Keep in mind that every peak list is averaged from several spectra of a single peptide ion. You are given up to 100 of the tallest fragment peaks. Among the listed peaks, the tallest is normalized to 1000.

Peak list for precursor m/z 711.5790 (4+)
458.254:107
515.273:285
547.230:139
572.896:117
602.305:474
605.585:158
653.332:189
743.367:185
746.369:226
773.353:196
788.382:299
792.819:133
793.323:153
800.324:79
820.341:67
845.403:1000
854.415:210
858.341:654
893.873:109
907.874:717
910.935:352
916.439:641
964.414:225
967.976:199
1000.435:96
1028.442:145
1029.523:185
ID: HRDEFDEEKEPDGMVLAGWSGPVDK [0.90]
Modified residues: none
Monoisotopic mass: 2842.2868 Da
Explained intensity: 72%
Residues the ladder does not order: H1-D6, E7-G13, P22-K25
Explained peaks: 458.254 is y4, 515.273 is y5 +G, 602.305 is y6 +S, 788.382 is y7 +W, 845.403 is y8 +G, 916.439 is y9 +A, 1029.523 is y10 +L, 800.324 is b6, 792.819 is b13++, 858.341 is b14++ +M, 907.874 is b15++ +V, 605.585 is b15+++, 964.414 is b16++ +L, 1028.442 is b18++ +AG, 793.323 is b13++ isotope

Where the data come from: Origin (species): Zea mays. Peptides were fragmented with CID.